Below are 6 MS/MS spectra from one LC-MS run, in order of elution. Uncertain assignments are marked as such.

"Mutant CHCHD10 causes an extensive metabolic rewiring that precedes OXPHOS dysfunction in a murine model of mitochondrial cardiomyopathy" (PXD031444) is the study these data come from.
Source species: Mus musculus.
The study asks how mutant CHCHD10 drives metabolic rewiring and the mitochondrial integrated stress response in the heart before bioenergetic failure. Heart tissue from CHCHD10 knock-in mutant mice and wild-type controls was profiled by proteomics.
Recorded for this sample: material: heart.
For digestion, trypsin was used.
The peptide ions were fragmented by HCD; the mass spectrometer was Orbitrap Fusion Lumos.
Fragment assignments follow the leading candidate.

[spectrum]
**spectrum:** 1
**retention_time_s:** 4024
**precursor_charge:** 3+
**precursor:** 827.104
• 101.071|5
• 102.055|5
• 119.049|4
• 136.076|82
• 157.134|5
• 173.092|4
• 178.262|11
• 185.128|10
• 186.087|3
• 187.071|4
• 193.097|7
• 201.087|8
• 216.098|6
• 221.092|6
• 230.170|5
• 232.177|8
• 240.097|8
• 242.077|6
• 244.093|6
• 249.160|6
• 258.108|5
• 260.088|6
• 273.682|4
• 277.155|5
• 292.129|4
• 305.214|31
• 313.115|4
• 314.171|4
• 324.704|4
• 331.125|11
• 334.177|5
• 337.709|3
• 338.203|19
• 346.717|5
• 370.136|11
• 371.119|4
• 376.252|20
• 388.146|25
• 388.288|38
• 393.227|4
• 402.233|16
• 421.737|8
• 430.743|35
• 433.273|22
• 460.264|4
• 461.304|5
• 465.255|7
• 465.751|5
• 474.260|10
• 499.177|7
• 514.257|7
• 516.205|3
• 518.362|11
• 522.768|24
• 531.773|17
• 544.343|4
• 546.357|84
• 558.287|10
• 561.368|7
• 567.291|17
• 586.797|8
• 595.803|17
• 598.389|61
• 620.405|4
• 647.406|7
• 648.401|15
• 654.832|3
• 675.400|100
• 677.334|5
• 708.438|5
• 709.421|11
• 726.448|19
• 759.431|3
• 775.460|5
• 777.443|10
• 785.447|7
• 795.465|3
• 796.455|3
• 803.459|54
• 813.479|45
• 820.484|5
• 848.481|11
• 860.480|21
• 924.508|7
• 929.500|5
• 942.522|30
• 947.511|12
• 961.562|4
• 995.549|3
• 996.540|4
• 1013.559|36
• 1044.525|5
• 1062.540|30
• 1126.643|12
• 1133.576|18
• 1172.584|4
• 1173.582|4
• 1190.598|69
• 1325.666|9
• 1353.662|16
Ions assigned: 598.389 is y2 +K[+304.2071]F, 726.448 is y3 +Q, 813.479 is y4 +S, 942.522 is y5 +E, 1013.559 is y6 +A, 1126.643 is y7 +L, 376.252 is b1 +[+304.2071]-A, 433.273 is b2 +G, 546.357 is b3 +L, 675.400 is b4 +E, 803.459 is b5 +Q, 860.480 is b6 +G, 947.511 is b7 +S, 1062.540 is b8 +D, 1133.576 is b9 +A, 1190.598 is b10 +G, 1353.662 is b11 +Y, 708.438 is y3-H2O, 709.421 is y3-NH3, 795.465 is y4-H2O, 796.455 is y4-NH3, 924.508 is y5-H2O, 995.549 is y6-H2O, 996.540 is y6-NH3, 785.447 is b5-H2O, 929.500 is b7-H2O, 1044.525 is b8-H2O, 1172.584 is b10-H2O, 518.362 is a3, 647.406 is a4, 775.460 is a5, 1325.666 is a11, 157.134 is internal-LA-CO, 173.092 is internal-AE-CO, 185.128 is internal-LA, 186.087 is internal-QG, 187.071 is internal-DA, 193.097 is internal-GY-CO, 201.087 is internal-AE, 216.098 is internal-SQ, 221.092 is internal-GY, 240.097 is internal-EQ-H2O, 242.077 is internal-GSD-H2O, 244.093 is internal-DAG, 249.160 is internal-YL-CO, 258.108 is internal-EQ, 260.088 is internal-GSD, 277.155 is internal-YL, 292.129 is internal-AGY, 314.171 is internal-LAE, 331.125 is internal-GSDA, 334.177 is internal-GYL, 388.146 is internal-QGSD, 561.368 is internal-QK[+304.2071], 648.401 is internal-SQK[+304.2071], 777.443 is internal-ESQK[+304.2071], 101.071 is Imm-Q, 102.055 is Imm-E, 136.076 is Imm-Y, 305.214 is cleaved tag, 1173.582 is b10-H2O isotope
Call: [+304.2071]-AGLEQGSDAGYLAESQK[+304.2071]F - 99%

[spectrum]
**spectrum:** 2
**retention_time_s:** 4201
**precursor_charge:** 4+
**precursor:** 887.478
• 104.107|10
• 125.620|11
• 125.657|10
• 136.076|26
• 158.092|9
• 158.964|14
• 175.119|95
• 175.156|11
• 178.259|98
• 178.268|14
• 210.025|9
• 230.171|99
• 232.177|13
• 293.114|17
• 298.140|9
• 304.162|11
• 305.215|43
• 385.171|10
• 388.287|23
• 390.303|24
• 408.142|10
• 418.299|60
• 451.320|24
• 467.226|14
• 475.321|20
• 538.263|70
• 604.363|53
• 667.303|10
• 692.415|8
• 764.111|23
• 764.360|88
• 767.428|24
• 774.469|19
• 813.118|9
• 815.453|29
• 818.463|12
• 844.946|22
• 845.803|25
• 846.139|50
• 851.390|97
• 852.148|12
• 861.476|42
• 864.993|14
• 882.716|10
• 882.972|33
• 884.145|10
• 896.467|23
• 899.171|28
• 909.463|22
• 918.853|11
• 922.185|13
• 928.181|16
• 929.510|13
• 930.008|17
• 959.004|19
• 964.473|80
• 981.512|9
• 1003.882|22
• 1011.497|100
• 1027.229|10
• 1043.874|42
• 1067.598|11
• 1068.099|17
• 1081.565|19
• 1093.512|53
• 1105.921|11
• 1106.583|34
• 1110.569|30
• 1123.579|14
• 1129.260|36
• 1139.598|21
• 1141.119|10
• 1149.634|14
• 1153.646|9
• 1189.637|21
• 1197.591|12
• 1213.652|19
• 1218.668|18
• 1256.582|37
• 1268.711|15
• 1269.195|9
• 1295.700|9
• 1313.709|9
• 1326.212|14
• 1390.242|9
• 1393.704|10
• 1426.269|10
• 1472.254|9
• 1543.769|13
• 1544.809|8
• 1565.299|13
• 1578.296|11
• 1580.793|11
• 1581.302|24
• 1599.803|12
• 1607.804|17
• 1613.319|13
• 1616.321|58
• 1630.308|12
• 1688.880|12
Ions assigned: 175.119 is y1 +R, 304.162 is y2 +E, 467.226 is y3 +Y, 538.263 is y4 +A, 667.303 is y5 +E, 764.360 is y6 +P, 851.390 is y7 +S, 964.473 is y8 +I, 1093.512 is y9 +E, 1256.582 is y10 +Y, 1688.880 is y11 +K[+304.2071], 844.946 is y11++, 909.463 is y12++ +E, 959.004 is y13++ +V, 1218.668 is y15++ +SK[+304.2071], 845.803 is y16+++ +V, 884.145 is y17+++ +D, 1390.242 is y18++ +E, 981.512 is y19+++ +Y, 418.299 is b1 +[+304.2071]-L, 475.321 is b2 +G, 604.363 is b3 +E, 767.428 is b4 +Y, 896.467 is b5 +E, 1011.497 is b6 +D, 1110.569 is b7 +V, 1197.591 is b8 +S, 815.453 is b9++ +K[+304.2071], 864.993 is b10++ +V, 929.510 is b11++ +E, 764.111 is b12+++ +K[+304.2071], 818.463 is b13+++ +Y, 861.476 is b14+++ +E, 899.171 is b15+++ +I, 928.181 is b16+++ +S, 1027.229 is b19+++ +PEA, 158.092 is y1-NH3, 390.303 is a1, 882.716 is p-H2O++++, 882.972 is p-NH3++++, 293.114 is internal-EY, 298.140 is internal-PEA, 385.171 is internal-SPEA, 408.142 is internal-YED, 136.076 is Imm-Y, 305.215 is cleaved tag, 846.139 is y16+++ isotope, 930.008 is b11++ isotope
Call: [+304.2071]-LGEYEDVSK[+304.2071]VEK[+304.2071]YEISPEAYER isolated at M+1 - 99%

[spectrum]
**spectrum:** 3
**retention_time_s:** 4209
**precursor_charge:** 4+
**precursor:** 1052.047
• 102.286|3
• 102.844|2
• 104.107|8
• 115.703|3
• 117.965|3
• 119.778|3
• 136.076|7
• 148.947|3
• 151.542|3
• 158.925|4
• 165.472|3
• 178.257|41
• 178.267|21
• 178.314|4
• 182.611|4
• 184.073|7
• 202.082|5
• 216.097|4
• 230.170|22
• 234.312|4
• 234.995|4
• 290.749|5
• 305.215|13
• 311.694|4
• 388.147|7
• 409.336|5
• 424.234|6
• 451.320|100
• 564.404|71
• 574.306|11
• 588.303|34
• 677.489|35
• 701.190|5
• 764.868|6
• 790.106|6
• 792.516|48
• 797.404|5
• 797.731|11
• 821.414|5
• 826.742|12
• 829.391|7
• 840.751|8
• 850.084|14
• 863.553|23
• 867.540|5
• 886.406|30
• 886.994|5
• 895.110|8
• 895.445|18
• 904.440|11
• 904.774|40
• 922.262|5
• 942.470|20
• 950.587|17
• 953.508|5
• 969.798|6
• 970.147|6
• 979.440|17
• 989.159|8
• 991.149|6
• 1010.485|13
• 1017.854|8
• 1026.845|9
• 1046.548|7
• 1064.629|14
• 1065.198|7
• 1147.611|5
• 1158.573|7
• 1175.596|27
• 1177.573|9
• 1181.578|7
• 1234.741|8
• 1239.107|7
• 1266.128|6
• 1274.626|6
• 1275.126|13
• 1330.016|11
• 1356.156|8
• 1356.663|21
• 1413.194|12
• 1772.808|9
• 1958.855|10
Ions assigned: 451.320 is y1 +K[+304.2071], 564.404 is y2 +L, 677.489 is y3 +L, 792.516 is y4 +D, 863.553 is y5 +A, 950.587 is y6 +S, 1064.629 is y7 +N, 1234.741 is y9 +GL, 424.234 is b4++, 1046.548 is b6 +QA, 1175.596 is b7 +E, 588.303 is b7++, 886.406 is b13++, 979.440 is b15++ +AD, 1239.107 is b17++ +K[+304.2071]S, 1274.626 is b18++ +A, 850.084 is b18+++, 1356.156 is b19++ +Y, 904.440 is b19+++, 991.149 is b21+++ +LM[+15.9949], 1158.573 is b7-NH3, 1147.611 is a7, 184.073 is internal-NS-H2O, 202.082 is internal-NS, 388.147 is internal-NSAD, 136.076 is Imm-Y, 305.215 is cleaved tag, 1275.126 is b18++ isotope, 1356.663 is b19++ isotope
Call: [+304.2071]-QREEQAEPD[-18.0106]GTEDADK[+304.2071]SAYLM[+15.9949]GLNSADLLK[+304.2071] - 25%; alternatively [+304.2071]-QREEQAEPDGTED[-18.0106]ADK[+304.2071]SAYLM[+15.9949]GLNSADLLK[+304.2071] - 25%; alternatively [+304.2071]-QREEQAEPDGT[-18.0106]EDADK[+304.2071]SAYLM[+15.9949]GLNSADLLK[+304.2071] - 20%; alternatively [+304.2071]-QREEQAEPDGTE[-18.0106]DADK[+304.2071]SAYLM[+15.9949]GLNSADLLK[+304.2071] - 15%

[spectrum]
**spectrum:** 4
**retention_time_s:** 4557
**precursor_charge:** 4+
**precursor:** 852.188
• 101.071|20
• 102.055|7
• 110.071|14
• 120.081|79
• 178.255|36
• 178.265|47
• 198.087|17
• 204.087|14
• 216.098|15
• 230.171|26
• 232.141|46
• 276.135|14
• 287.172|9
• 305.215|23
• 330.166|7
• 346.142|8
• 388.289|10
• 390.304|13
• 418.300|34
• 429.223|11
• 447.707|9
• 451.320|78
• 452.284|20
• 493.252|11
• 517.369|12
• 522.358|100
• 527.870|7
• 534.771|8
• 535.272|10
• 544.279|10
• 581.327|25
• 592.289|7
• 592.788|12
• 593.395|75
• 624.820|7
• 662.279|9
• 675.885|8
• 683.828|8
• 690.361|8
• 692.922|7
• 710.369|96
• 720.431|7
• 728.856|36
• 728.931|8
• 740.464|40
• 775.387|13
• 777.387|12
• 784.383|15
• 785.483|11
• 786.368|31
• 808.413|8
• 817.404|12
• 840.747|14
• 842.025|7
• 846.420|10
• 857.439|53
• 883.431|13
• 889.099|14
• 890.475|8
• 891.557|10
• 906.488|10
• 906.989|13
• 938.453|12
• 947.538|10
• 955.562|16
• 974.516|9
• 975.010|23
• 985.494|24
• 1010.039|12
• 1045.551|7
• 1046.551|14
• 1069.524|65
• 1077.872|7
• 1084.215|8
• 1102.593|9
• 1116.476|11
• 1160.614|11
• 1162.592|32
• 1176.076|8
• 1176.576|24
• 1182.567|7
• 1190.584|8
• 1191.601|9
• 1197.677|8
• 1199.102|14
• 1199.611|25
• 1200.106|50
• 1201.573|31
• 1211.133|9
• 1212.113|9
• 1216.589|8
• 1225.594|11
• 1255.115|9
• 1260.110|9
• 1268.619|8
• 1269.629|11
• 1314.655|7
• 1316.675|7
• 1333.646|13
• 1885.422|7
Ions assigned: 451.320 is y1 +K[+304.2071], 522.358 is y2 +A, 593.395 is y3 +A, 740.464 is y4 +F, 955.562 is y6 +SQ, 906.488 is y13++, 975.010 is y14++ +H, 1102.593 is y17++ +LAA, 452.284 is b1 +[+304.2071]-F, 581.327 is b2 +E, 710.369 is b3 +E, 857.439 is b4 +F, 985.494 is b5 +Q, 1201.573 is b7 +TD, 1314.655 is b8 +L, 1176.076 is b17++, 784.383 is b17+++, 1225.594 is b18++ +V, 817.404 is b18+++, 846.420 is b19+++ +S, 889.099 is b20+++ +Q, 1069.524 is b6-NH3, 1216.589 is b18-H2O++, 1260.110 is b19-H2O++, 198.087 is internal-SQ-H2O, 216.098 is internal-SQ, 276.135 is internal-FQ, 330.166 is internal-TDL, 101.071 is Imm-Q, 102.055 is Imm-E, 110.071 is Imm-H, 120.081 is Imm-F, 305.215 is cleaved tag, 906.989 is y13++ isotope, 1176.576 is b17++ isotope
Call: [+304.2071]-FEEFQTDLAAHEERVN[+0.9840]EVSQFAAK[+304.2071] isolated at M+1 - 85%; alternatively [+304.2071]-FEEFQTDLAAHEERVNEVSQFAAK[+304.2071] isolated at M+2 - 5%

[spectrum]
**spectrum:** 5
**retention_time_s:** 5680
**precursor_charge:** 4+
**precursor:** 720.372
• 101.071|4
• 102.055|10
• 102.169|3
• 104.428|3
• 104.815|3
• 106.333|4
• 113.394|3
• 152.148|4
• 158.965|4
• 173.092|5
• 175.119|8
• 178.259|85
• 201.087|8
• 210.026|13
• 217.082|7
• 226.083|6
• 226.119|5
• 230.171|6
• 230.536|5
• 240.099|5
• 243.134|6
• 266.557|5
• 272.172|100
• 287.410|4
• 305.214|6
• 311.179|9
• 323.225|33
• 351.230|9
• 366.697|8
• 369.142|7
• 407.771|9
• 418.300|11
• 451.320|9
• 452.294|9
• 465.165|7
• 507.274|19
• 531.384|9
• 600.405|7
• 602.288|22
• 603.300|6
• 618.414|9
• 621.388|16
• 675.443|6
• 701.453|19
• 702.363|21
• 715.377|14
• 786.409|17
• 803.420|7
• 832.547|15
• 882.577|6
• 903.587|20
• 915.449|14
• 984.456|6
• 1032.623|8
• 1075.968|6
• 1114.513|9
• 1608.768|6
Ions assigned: 175.119 is y1 +R, 272.172 is y2 +P, 602.288 is y5 +SQD, 715.377 is y6 +L, 786.409 is y7 +A, 915.449 is y8 +E, 418.300 is b1 +[+304.2071]-L, 531.384 is b2 +L, 618.414 is b3 +S, 832.547 is b5 +TL, 903.587 is b6 +A, 1032.623 is b7 +E, 600.405 is b3-H2O, 701.453 is b4-H2O, 101.071 is Imm-Q, 102.055 is Imm-E, 305.214 is cleaved tag
Call: [+304.2071]-LLSTLAEESSEQQELEALSQDPR isolated at M+1 - 95%

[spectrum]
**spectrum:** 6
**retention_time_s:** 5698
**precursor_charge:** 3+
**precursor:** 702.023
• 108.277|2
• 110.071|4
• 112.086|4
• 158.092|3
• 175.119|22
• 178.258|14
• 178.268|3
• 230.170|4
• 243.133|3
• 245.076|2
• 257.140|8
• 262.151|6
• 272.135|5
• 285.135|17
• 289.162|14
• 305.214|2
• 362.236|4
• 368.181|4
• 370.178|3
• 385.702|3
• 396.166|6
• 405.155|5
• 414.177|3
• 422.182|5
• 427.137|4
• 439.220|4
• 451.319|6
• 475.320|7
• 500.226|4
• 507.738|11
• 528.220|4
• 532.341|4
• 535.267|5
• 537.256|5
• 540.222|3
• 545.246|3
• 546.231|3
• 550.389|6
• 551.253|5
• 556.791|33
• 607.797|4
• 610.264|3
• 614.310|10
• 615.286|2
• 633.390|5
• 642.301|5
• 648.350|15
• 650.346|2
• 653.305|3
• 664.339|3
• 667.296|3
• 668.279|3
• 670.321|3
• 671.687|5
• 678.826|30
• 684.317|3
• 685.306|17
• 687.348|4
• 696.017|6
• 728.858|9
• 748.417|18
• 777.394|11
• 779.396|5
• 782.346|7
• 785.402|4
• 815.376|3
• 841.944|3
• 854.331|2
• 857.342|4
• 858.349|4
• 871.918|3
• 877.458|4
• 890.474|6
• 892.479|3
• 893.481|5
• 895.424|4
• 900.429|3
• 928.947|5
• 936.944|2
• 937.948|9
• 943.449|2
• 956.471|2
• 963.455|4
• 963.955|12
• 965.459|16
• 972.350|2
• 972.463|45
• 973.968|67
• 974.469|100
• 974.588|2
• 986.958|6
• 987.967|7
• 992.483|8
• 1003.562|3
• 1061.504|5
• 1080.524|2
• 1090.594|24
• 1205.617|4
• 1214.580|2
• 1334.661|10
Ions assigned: 175.119 is y1 +R, 262.151 is y2 +S, 422.182 is y3 +C[+57.0215], 535.267 is y4 +I, 648.350 is y5 +I, 777.394 is y6 +E, 890.474 is y7 +I, 1003.562 is y8 +L, 1090.594 is y9 +S, 614.310 is y10++ +D[+21.9819], 678.826 is y11++ +E, 815.376 is y14++ +GTD, 871.918 is y15++ +L, 362.236 is b1 +[+304.2071]-G, 475.320 is b2 +L, 532.341 is b3 +G, 633.390 is b4 +T, 748.417 is b5 +D, 877.458 is b6 +E, 1214.580 is b9 +D[+21.9819]SL, 158.092 is y1-NH3, 405.155 is y3-NH3, 696.017 is p-H2O+++, 112.086 is Imm-R-NH3, 305.214 is cleaved tag
Call: [+304.2071]-GLGTDEDSLIEIIC[+57.0215]SR, carrying a sodium ion in place of a proton (+21.982 Da) at an undetermined site - 90%